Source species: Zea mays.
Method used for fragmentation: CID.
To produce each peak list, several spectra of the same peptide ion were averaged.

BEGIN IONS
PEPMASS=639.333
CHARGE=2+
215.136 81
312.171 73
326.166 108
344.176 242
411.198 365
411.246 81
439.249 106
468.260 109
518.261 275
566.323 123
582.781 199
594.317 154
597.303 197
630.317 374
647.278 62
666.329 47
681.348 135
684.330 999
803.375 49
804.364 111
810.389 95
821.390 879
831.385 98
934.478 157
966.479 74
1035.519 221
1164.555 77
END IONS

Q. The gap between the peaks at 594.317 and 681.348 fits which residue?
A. Observed difference: 87.031. Matching residue: serine (S). Residue mass: 87.032.

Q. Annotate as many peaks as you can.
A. y2 312.171; y3 411.246; y4 468.260; y5 597.303; y6 684.330; y7 821.390; y7++ 411.198; y8 934.478; y9 1035.519; y9++ 518.261; y10 1164.555; y10++ 582.781; b3 344.176; b5 594.317; b6 681.348; b7 810.389; b9 966.479; y6-H2O 666.329; y7-H2O 803.375; y7-NH3 804.364; b3-H2O 326.166; b4-H2O 439.249; a2 215.136; a5 566.323; parent-H2O++ 630.317

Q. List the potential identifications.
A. LETIHSEGVHR, 0.99

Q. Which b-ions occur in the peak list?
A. b3, b5, b6, b7 and b9.

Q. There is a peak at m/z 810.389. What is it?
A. For m/z 810.389, the assignment is b7: the first 7 residues (LETIHSE), charge 1+.

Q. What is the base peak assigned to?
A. m/z 684.330 is y6: the last 6 residues (SEGVHR), charge 1+.

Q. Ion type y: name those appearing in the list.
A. y2, y3, y4, y5, y6, y7, y8, y9 and y10.